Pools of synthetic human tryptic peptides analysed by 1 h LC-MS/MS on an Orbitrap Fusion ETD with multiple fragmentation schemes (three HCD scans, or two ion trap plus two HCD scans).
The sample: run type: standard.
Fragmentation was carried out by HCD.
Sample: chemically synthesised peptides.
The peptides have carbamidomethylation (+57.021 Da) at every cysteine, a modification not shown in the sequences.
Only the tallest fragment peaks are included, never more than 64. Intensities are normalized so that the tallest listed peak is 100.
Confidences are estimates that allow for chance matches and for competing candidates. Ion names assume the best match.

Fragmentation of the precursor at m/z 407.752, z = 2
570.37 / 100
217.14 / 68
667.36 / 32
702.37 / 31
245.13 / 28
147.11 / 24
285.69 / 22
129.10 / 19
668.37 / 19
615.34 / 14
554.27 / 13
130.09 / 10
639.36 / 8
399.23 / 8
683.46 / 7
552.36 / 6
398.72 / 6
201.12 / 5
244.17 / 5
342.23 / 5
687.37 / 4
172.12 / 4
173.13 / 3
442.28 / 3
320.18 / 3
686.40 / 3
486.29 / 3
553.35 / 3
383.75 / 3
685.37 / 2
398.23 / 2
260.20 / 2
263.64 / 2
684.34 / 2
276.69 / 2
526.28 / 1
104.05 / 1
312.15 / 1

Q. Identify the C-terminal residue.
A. The residue is lysine (K).

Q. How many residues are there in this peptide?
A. 7 amino acid residues.

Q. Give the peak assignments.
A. 570.37 -> y5, 217.14 -> a2, 245.13 -> b2, 147.11 -> y1, 285.69 -> y5++, 129.10 -> y1-H2O, 130.09 -> y1-NH3, 683.46 -> y6, 342.23 -> y6++, 260.20 -> y2, 104.05 -> imm(M)

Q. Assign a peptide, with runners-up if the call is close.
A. MLPRGLK, probability 0.90